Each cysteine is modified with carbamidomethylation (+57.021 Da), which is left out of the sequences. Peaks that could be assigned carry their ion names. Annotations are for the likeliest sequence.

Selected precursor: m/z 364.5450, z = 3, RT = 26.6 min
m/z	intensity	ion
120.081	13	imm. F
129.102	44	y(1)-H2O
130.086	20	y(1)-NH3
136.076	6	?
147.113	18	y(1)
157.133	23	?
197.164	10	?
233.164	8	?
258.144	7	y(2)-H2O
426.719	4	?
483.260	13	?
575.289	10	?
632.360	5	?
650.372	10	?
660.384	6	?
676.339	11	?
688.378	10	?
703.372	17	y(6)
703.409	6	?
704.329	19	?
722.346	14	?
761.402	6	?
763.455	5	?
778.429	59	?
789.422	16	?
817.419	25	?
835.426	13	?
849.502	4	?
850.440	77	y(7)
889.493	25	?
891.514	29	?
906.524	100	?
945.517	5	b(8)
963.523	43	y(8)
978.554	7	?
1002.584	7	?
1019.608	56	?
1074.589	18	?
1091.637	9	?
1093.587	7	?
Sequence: KLFERAAEK
Chance of being right: 0.99
Other candidates: none
Mods: none | Monoisotopic mass: 1090.6135 Da | Share of listed intensity explained: 31% | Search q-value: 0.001 | Protein match: Cyclin-F (CCNF, P41002) | Residues: 89-97 | Organism: Homo sapiens

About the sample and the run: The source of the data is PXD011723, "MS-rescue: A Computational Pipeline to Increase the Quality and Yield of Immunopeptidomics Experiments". The sample was sourced from Homo sapiens. The sample: strain: Jurkat; material: cells; health: T-cell acute lymphoblastic leukemia; treatment: lysis with sodium deoxycholate; dose: 0.25% (w/v); extract: HLA class I immunoprecipitation (W6/32); fraction: pooled odd fractions. Enzyme field: none; sample not digested. Instrument for these spectra: Orbitrap Fusion Lumos.